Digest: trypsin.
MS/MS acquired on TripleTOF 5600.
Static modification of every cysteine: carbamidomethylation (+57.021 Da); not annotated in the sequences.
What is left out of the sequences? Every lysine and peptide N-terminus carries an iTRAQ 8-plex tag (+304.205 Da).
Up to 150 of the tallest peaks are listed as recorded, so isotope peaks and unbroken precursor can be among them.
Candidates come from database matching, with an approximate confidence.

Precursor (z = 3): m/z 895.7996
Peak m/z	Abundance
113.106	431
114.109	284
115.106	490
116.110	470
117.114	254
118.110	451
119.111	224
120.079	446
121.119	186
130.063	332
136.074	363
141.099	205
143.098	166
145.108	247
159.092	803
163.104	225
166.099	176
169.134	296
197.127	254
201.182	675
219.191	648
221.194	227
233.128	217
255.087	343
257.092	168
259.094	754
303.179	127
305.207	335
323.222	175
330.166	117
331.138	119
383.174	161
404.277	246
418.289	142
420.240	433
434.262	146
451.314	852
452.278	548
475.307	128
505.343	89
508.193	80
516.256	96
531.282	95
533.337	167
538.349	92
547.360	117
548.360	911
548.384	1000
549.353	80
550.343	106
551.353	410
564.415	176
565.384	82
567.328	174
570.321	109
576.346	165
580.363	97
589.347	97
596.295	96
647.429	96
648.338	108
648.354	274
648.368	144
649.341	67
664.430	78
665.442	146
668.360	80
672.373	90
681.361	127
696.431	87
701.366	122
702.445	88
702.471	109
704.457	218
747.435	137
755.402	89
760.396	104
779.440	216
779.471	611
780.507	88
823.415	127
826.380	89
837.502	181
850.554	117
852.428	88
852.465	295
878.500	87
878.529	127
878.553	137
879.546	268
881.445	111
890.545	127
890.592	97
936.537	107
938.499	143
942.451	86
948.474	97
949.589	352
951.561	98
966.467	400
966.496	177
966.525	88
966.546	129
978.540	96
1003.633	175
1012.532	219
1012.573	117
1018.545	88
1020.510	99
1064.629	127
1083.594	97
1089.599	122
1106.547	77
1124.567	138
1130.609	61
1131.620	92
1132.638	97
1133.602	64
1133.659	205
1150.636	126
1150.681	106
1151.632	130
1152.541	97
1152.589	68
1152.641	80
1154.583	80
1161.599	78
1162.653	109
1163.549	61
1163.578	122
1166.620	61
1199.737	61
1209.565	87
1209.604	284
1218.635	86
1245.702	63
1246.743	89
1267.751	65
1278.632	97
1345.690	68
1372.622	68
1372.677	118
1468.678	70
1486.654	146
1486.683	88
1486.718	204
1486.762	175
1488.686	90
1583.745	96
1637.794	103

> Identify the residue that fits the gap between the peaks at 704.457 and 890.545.
The two peaks differ by 186.088; this matches tryptophan (W), residue mass 186.079.

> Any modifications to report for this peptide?
No, there is none to report.

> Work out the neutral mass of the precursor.
2684.377 Da, i.e. (m/z − 1.00728) × 3.

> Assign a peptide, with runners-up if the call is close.
DLDGFNWGYNPVLWGVPK
Confidence in the match: very strong, 99%

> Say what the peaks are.
mz,ion
113.106,reporter
114.109,reporter
115.106,reporter
116.110,reporter
117.114,reporter
118.110,reporter
119.111,reporter
121.119,reporter
136.074,imm(Y)
159.092,imm(W)
420.240,b1
451.314,y1
647.429,y3
648.354,b3
704.457,y4
852.428,b5
890.545,y5
948.474,b6-H2O
966.496,b6
1003.633,y6
1124.567,a7
1133.602,y17^2
1152.541,b7
1199.737,y8
1209.604,b8
1372.677,b9
1468.678,b10-H2O
1486.718,b10
1583.745,b11

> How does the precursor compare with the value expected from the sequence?
Against the calculated m/z of 895.8144, the error is -16.5 ppm.

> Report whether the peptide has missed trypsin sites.
The peptide contains none.

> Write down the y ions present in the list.
y1, y3, y4, y5, y6, y8 and y17.

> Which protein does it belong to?
Pullulanase 1 (Ahy_B09g098538, A0A444XRJ1), residues 424 to 441.